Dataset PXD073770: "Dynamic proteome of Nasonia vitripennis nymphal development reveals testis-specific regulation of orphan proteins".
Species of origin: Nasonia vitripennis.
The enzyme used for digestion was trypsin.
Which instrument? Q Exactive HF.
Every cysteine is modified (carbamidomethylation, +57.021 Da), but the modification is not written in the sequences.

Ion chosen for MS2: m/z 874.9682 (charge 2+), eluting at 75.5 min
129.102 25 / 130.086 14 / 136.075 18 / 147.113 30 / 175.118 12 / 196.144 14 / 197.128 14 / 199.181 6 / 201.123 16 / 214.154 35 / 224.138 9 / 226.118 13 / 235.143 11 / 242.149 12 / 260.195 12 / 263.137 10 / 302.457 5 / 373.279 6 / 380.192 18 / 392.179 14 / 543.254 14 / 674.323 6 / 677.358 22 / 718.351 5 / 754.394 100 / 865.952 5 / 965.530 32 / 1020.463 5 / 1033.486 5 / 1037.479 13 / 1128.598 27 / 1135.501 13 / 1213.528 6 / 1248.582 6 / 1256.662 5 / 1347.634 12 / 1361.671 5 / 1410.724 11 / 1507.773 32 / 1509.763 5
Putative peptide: QLPGPQYSYNIDLIK (high)
Modified residues: none
Calculated mass: 1747.9145 Da
Mass error: +4.2 ppm
Matched intensity: 71%
Cleavages seen: 9 of 14
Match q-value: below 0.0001
Protein: Outer dense fiber protein 3-like protein 2 (100119963, A0A7M7LRF1)
Observed mass: 1747.922 Da
Explained peaks:
y1-H2O	129.102
y1-NH3	130.086
imm Y	136.075
y1	147.113
a2	214.154
b2-H2O	224.138
internal-PQ	226.118
b2	242.149
y2	260.195
y3	373.279
internal-PGPQ	380.192
internal-PGPQY	543.254
y11++	677.358
y13++	754.394
precursor-H2O++	865.952
y8	965.530
y9	1128.598
y10	1256.662
y12	1410.724
y13	1507.773